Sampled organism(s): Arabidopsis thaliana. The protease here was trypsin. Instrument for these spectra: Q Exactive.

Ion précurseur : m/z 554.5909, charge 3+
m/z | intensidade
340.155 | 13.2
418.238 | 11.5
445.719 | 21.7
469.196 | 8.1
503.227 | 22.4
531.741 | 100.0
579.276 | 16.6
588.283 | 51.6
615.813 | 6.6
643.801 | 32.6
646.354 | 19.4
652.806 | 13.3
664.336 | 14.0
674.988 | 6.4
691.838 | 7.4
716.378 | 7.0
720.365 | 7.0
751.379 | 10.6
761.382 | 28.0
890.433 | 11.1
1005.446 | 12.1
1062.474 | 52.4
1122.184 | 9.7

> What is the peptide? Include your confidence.
EDLELGDEDEVKDR
Estimated confidence: 99%

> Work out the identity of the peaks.
340.16,b3-H2O
418.24,y3
445.72,y7^2
469.20,b4-H2O
503.23,y8^2
531.74,y9^2
579.28,y10-H2O^2
588.28,y10^2
643.80,y11-H2O^2
646.35,y5
652.81,y11^2
761.38,y6
890.43,y7
1005.45,y8
1062.47,y9